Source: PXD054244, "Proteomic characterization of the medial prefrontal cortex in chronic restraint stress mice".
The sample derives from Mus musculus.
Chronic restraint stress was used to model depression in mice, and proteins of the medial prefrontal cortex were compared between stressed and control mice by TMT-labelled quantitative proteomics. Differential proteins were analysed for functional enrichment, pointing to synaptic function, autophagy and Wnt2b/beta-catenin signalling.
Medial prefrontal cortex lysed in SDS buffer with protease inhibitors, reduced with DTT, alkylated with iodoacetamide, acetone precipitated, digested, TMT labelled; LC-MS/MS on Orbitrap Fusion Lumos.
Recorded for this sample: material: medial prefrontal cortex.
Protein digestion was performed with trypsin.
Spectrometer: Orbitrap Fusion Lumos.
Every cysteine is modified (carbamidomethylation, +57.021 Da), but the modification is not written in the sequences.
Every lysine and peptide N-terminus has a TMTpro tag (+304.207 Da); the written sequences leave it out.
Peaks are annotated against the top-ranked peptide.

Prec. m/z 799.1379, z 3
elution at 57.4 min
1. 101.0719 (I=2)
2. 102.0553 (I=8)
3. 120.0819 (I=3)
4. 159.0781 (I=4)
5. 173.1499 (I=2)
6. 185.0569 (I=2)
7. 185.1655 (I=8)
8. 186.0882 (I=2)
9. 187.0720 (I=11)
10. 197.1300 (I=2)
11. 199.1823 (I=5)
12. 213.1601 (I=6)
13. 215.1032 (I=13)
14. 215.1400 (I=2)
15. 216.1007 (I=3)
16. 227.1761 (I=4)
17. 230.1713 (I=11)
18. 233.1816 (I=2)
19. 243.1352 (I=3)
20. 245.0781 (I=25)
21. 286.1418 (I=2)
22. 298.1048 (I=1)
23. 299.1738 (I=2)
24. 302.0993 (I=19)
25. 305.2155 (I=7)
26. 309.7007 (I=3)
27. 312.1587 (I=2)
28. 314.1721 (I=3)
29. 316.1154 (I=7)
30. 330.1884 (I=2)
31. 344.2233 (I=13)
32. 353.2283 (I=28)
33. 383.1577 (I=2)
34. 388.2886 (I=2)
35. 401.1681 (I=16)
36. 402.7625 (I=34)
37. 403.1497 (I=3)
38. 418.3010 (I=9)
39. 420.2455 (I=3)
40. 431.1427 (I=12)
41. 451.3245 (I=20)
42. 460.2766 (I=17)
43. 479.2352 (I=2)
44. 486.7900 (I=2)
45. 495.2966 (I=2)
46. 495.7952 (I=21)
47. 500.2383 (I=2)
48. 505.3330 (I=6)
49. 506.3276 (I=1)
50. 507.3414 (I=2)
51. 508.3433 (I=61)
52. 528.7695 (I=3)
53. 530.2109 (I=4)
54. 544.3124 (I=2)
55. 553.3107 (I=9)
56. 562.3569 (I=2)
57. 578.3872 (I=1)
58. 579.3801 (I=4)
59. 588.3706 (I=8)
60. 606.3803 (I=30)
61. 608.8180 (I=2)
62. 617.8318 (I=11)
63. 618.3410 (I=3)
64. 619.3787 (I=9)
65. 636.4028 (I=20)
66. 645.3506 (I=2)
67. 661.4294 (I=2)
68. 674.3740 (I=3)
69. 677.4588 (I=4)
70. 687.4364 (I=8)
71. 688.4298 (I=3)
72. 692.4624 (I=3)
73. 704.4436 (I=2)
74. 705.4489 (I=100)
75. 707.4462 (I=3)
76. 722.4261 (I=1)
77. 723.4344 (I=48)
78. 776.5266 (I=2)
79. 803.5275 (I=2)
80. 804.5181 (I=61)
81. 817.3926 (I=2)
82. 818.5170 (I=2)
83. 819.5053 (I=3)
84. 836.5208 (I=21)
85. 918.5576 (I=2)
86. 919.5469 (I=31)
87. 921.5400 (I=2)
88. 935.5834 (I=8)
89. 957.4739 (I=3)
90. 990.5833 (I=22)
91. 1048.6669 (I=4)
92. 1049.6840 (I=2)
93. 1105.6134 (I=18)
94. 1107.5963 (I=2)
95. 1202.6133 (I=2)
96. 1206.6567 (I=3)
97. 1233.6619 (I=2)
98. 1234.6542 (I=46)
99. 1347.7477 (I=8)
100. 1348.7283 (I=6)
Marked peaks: 451.3245 y(1); 508.3433 y(2); 636.4028 y(3); 723.4344 y(4); 836.5208 y(5); 935.5834 y(6); 1048.6669 y(7); 418.3010 b(1); 505.3330 b(2); 606.3803 b(3); 705.4489 b(4); 804.5181 b(5); 919.5469 b(6); 990.5833 b(7); 1105.6134 b(8); 1234.6542 b(9); 1347.7477 b(10); 619.3787 y(3)-17; 818.5170 y(5)-18; 918.5576 y(6)-17; 588.3706 b(3)-18; 687.4364 b(4)-18; 578.3872 a(3); 677.4588 a(4); 776.5266 a(5); 1206.6567 a(9); 159.0781 internal DA-28; 185.1655 internal IV-28; 186.0882 internal QG; 187.0720 internal DA; 199.1823 internal II-28; 213.1601 internal IV; 215.1032 internal VD; 215.1400 internal EI-28; 216.1007 internal SQ; 227.1761 internal II; 243.1352 internal EI; 245.0781 internal DE; 286.1418 internal VDA; 298.1048 internal ADE-18; 302.0993 internal DAD; 314.1721 internal VVD; 316.1154 internal ADE; 401.1681 internal VDAD; 431.1427 internal DADE; 101.0719 Q immonium; 102.0553 E immonium; 305.2155 intact tag
Top candidate: LSTVVDADEIIVLSQGK
Probability: 0.99
Mods: only the fixed ones; Intensity explained: 74%; Backbone bonds with an ion: 16 of 16; Protein: Iron-sulfur clusters transporter ABCB7, mitochondrial (Abcb7, Q61102); Position in protein: 667-683; Observed mass: 2394.392 Da; Order not fixed by the main ion series: none